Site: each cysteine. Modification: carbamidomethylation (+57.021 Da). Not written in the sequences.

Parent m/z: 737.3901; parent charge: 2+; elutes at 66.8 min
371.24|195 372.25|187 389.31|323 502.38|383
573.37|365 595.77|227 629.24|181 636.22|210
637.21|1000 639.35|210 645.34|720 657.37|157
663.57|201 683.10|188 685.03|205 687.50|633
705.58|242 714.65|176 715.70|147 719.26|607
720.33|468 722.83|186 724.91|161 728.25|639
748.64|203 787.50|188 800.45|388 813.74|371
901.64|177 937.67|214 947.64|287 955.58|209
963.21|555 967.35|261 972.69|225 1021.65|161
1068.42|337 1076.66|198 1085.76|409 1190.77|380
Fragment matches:
| m/z | ion |
|---|---|
| 371.24 | y3-H2O |
| 389.31 | y3 |
| 502.38 | y4 |
| 573.37 | y5 |
| 645.34 | y11^2 |
| 657.37 | b6-NH3 |
| 687.50 | y6 |
| 728.25 | precursor-H2O^2 |
| 787.50 | b7 |
| 800.45 | y7 |
| 901.64 | b8 |
| 947.64 | y8 |
| 955.58 | b9-NH3 |
| 972.69 | b9 |
| 1076.66 | y9 |
| 1085.76 | b10 |
| 1190.77 | y10 |
Best hit: LAVNEM(+15.99)LNAIQNK
Probability: 0.99
Alternatives: none
Modifications: oxidation on M6
Chemical formula: C62H108N18O21S
Matched intensity: 47%
Cleavages seen: 9 of 12
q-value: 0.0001
From protein: Protein/nucleic acid deglycase HchA (hchA, A6QEK3)
Location: 280-292
Taxon: Staphylococcus aureus

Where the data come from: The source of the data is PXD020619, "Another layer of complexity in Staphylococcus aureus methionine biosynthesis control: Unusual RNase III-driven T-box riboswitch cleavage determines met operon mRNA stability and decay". Species sampled: Staphylococcus aureus subsp. aureus str. Newman. The study examines how a T-box riboswitch and RNase III/RNase J-mediated RNA decay control the methionine biosynthesis operon metICFE-mdh in Staphylococcus aureus. For proteomics, bacteria grown in chemically defined medium without methionine were given methionine and sampled over time, both for label-free protein quantification and for protein half-life determination by a SILAC-style heavy/light arginine and lysine medium switch. The proteins were cleaved with trypsin. The technique used to fragment the peptides was CID. Expect fragment mass errors of up to 0.5 m/z.